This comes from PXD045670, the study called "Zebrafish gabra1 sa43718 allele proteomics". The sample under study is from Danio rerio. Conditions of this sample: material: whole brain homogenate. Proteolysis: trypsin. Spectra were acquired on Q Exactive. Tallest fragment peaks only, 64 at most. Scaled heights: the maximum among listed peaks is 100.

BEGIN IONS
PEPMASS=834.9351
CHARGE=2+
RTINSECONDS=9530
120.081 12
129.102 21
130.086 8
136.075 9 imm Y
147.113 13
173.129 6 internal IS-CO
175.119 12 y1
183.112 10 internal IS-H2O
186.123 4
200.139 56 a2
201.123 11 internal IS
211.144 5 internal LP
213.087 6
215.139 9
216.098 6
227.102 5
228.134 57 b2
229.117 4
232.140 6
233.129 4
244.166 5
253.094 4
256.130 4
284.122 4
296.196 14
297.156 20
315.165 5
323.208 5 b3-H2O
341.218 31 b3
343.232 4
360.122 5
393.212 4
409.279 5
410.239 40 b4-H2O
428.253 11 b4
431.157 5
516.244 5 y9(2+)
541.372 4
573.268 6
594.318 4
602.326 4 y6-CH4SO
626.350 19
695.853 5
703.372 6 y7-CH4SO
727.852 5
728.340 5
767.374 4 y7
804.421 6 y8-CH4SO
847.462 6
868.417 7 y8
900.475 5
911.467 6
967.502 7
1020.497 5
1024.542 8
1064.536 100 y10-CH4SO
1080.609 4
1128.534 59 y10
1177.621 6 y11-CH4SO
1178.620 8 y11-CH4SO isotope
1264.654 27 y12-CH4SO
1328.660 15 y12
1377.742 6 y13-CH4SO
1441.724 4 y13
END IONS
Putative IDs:
1. NLISLPYTTATATM[Oxidation]R, confident
Mods: oxidation on M14; Molecular formula: C72H121N19O24S; Monoisotopic mass: 1667.8553 Da; Mass error: +0.2 ppm; Share of listed intensity explained: 66%; Bonds covered: 8 of 14; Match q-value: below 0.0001; From protein: Retinoid isomerohydrolase (rpe65a, Q6PBW5); Position in protein: 382-396; Protein's organism: Danio rerio